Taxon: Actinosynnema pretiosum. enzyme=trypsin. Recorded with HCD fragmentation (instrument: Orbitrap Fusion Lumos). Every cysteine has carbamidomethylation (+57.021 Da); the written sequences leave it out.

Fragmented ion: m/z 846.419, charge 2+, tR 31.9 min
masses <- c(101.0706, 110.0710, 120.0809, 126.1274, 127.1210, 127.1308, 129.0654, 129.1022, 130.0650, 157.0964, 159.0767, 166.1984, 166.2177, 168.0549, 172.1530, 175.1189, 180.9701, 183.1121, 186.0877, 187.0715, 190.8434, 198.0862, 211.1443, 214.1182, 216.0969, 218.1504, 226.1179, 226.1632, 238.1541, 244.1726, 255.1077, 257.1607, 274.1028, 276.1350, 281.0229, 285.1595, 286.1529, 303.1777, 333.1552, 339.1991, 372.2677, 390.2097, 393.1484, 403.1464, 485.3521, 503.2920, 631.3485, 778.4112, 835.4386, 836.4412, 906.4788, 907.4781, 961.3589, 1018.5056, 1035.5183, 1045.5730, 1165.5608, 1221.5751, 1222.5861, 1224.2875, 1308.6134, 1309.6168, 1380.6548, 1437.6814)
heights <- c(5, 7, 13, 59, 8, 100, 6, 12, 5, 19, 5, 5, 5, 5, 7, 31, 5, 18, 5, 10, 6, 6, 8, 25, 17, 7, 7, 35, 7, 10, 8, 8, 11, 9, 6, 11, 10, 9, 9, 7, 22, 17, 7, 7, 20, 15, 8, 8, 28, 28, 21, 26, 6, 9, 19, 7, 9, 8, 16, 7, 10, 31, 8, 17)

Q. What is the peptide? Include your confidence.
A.
  VGVGASGEEAGFQLSQR (99%)

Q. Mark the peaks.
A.
101.0706	immonium Q
120.0809	immonium F
129.1022	a2
157.0964	b2
175.1189	y1
198.0862	internal-GAS-H2O
214.1182	internal-GVG
216.0969	internal-GAS
238.1541	b3-H2O
274.1028	internal-SGE
276.1350	internal-AGF
286.1529	y2-NH3
303.1777	y2
333.1552	internal-GFQ
390.2097	y3
403.1464	internal-SGEE
503.2920	y4
631.3485	y5
778.4112	y6
835.4386	y7
836.4412	y7 M+1
906.4788	y8
1018.5056	y9-NH3
1035.5183	y9
1221.5751	y11
1308.6134	y12

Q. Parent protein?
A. Proteasome accessory factor PafA2 (KCV87_08805, A0AA45R5N7), residues 192 to 208.